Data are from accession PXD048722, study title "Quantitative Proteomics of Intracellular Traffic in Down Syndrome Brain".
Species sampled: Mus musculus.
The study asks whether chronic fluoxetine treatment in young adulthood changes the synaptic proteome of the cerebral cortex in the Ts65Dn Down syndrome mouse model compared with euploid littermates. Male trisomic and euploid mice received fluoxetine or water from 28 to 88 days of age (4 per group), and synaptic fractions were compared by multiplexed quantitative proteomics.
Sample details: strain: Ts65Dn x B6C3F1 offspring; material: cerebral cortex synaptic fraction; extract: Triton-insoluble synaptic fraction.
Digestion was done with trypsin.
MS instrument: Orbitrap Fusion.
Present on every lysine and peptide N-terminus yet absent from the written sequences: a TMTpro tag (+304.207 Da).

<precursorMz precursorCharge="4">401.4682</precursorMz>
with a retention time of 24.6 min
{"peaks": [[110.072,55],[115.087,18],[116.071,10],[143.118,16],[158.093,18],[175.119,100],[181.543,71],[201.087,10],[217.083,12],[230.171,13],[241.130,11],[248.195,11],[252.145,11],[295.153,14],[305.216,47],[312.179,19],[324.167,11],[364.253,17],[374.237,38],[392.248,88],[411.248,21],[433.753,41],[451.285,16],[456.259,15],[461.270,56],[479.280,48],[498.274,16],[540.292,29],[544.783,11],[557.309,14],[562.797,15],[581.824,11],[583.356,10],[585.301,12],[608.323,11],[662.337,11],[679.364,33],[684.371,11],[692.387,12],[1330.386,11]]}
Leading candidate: SSEEAVREVHR 99%
Mods: only the fixed ones
Theoretical neutral mass: 1601.8446 Da
Explained intensity: 69%
Source protein: Tubulin polymerization-promoting protein (Tppp, Q7TQD2)
Protein positions: 131-141
Residues the ladder does not order: A5-R7
Explained peaks: 175.119 y1, 312.179 y2, 411.248 y3, 540.292 y4, 433.753 y7++, 498.274 y8++, 562.797 y9++, 392.248 b1, 479.280 b2, 608.323 b3, 158.093 y1-NH3, 295.153 y2-NH3, 679.364 y5-NH3, 461.270 b2-H2O, 364.253 a1, 451.285 a2, 201.087 int. EA, 217.083 int. SE, 456.259 int. EAVR, 110.072 imm(H), 305.216 cleaved tag